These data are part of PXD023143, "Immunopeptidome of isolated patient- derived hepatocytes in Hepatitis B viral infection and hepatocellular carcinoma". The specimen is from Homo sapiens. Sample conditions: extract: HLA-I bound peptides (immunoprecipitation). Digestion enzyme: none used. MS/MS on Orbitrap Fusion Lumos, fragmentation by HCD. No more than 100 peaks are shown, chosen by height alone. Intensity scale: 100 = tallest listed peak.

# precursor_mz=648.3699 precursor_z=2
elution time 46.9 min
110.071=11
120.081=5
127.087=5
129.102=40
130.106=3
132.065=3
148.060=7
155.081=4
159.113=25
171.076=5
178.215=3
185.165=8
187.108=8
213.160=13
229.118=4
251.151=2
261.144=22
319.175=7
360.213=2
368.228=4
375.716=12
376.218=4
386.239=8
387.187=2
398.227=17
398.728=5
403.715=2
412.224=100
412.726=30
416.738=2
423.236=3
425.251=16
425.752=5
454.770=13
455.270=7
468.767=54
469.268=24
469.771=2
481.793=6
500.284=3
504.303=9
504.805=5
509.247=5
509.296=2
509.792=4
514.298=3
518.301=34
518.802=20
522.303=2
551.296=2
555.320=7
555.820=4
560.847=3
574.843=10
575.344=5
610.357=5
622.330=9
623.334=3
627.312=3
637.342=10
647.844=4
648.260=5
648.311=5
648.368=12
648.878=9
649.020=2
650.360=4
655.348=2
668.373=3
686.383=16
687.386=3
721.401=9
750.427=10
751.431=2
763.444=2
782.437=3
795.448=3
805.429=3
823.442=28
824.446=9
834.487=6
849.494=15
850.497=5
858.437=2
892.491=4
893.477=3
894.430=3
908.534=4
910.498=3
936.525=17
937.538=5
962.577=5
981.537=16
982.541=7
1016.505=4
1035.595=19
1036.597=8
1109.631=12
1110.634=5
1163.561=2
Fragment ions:
b(8)^2	412.224
b(9)^2	468.767
b(10)^2	518.301
b(8)^2 iso1	412.726
b(8)	823.442
a(2)	159.113
b(9)^2 iso1	469.268
y(2)	261.144
b(10)^2 iso1	518.802
b(10)	1035.595
b(9)	936.525
y(9)	981.537
b(7)	686.383
internal IV	213.160
y(10)	1109.631
p^2	648.368
imm H	110.071
b(11)^2	574.843
b(8) iso1	824.446
internal IV-CO	185.165
b(2)	187.108
b(10) iso1	1036.597
b(4)	386.239
y(10)^2	555.320
y(1)	148.060
y(9) iso1	982.541
y(5)	610.357
y(10) iso1	1110.634
b(11)^2 iso1	575.344
b(4)-H2O	368.228
a(9)	908.534
b(10)-NH3^2	509.792
y(10)^2 iso1	555.820
y(8)-H2O	892.491
b(7) iso1	687.386
internal TAHI	423.236
b(5)	514.298
b(7)-H2O	668.373
a(8)	795.448
y(8)-NH3	893.477
b(8)-H2O	805.429
y(7)	782.437
y(8)	910.498
b(10)-H2O^2	509.296
b(9)^2 iso2	469.771
b(8)-NH3^2	403.715
internal HI	251.151
y(3)	360.213
Putative peptide: SVKAQTAHIVLE - secure, 99%
Modifications: none
Cleavages seen: 9 of 11
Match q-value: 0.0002
Protein: Carbamoyl-phosphate synthase [ammonia], mitochondrial (CPS1, P31327)
Protein positions: 40-51
Observed mass: 1294.725 Da